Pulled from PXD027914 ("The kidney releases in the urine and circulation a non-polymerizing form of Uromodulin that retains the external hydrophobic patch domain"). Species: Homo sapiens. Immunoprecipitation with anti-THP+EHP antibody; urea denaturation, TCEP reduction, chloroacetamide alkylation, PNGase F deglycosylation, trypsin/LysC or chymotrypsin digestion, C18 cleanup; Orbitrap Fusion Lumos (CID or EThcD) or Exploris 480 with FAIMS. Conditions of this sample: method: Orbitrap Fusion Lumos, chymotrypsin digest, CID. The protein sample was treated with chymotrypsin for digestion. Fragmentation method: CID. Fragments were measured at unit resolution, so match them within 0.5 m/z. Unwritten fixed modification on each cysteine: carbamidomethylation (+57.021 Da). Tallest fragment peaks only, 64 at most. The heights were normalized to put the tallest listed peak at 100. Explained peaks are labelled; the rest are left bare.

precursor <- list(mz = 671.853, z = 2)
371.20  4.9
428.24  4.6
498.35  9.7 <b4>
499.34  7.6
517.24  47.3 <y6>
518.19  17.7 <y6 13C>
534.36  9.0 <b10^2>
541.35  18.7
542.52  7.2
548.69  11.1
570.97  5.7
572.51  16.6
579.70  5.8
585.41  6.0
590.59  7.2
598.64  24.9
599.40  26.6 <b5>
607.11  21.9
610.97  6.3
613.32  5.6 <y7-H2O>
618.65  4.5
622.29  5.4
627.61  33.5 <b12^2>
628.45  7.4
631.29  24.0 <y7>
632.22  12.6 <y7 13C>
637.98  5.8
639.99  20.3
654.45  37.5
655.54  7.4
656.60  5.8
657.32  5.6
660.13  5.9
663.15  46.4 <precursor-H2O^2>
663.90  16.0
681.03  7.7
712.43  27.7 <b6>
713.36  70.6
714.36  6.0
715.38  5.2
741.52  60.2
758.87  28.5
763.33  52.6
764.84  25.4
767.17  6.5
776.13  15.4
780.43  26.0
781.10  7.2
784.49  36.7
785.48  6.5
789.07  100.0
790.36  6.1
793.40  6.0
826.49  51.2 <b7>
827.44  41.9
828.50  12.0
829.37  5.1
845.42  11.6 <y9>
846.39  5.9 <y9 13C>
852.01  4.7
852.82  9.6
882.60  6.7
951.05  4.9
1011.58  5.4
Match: RLDITLNPSGEGA
Posterior probability: 0.99
Calculated mass: 1341.6888 Da; Explained intensity: 28%; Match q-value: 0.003; Protein match: Protocadherin Fat 4 (FAT4, Q6V0I7); Position in protein: 186-198; Measured neutral mass: 1341.691 Da